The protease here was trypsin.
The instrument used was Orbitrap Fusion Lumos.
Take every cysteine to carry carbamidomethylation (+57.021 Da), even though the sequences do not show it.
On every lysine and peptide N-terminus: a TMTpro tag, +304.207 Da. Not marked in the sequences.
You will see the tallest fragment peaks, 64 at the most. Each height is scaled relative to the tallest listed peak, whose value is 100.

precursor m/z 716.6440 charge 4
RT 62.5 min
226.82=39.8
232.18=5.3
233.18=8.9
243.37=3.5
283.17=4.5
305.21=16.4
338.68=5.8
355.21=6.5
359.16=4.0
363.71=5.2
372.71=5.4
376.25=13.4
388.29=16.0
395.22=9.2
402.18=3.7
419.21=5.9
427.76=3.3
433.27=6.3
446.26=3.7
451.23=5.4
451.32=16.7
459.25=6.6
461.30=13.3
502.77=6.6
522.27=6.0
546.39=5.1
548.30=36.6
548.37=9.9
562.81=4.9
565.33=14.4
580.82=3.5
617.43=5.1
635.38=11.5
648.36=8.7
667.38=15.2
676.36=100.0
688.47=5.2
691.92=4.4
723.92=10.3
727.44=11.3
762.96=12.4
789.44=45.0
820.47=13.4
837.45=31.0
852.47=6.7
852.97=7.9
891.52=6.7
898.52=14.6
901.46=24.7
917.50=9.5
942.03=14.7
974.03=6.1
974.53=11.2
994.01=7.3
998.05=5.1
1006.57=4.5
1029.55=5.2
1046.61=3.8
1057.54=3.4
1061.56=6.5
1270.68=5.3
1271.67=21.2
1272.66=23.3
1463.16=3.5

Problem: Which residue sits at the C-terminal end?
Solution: It is arginine (R).

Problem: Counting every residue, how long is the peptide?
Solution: 22 residues.

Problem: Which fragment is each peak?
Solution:
305.21	whole tag
355.21	y3-CH4SO
359.16	internal-SGVD
376.25	b1
402.18	y3-NH3
419.21	y3
433.27	b2
451.23	y8++
548.30	b3
617.43	internal-AIK
635.38	y9-CH4SO++
648.36	a4
667.38	y9++
676.36	b4
688.47	internal-AAIK
691.92	y10-CH4SO++
723.92	y10++
789.44	b5
820.47	y13-CH4SO++
837.45	y8-CH4SO
852.47	y13++
852.97	y13++ isotope
901.46	y8
917.50	b6
942.03	y16-CH4SO++
974.03	y16++
974.53	y16++ isotope
1029.55	y17-NH3++
1061.56	b8

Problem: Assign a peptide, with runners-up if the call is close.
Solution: AGDQIQSGVDAAIKPGNTLPM(ox)R, 0.99